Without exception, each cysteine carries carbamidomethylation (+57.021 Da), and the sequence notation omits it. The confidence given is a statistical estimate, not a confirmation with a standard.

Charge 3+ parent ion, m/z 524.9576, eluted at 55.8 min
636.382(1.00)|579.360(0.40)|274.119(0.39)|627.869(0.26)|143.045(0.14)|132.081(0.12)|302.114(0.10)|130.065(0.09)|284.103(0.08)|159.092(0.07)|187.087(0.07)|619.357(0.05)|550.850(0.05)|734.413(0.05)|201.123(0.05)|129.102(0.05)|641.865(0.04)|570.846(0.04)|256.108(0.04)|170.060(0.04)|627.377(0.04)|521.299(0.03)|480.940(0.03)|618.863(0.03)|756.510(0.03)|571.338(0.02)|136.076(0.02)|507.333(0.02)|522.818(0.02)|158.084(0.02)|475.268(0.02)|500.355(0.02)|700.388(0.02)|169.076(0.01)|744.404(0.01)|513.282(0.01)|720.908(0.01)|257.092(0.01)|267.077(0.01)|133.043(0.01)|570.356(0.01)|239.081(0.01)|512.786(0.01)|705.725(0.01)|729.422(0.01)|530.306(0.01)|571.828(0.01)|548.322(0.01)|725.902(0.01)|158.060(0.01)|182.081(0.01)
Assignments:
500.355	y4
756.510	y6 +KQ
507.333	y8++ +TR
550.850	y9++ +S
579.360	y10++ +G
636.382	y11++ +N
729.422	y12++ +W
302.114	b2 +DW
570.356	y10-H2O++
570.846	y10-NH3++
627.377	y11-H2O++
627.869	y11-NH3++
720.908	y12-NH3++
284.103	b2-H2O
274.119	a2
159.092	immonium W
Sequences that fit:
#1 DWNGSTRKQLRVL - very high, 99%
Modifications: none
Precursor mass error: -1.4 ppm
Intensity explained: 69%
Bonds covered: 7 of 12
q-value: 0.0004
Order taken from the database: T6-R7, K8-Q9, L10-L13

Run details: Protease: Asp-N. Data were collected with HCD fragmentation on Orbitrap Exploris 480.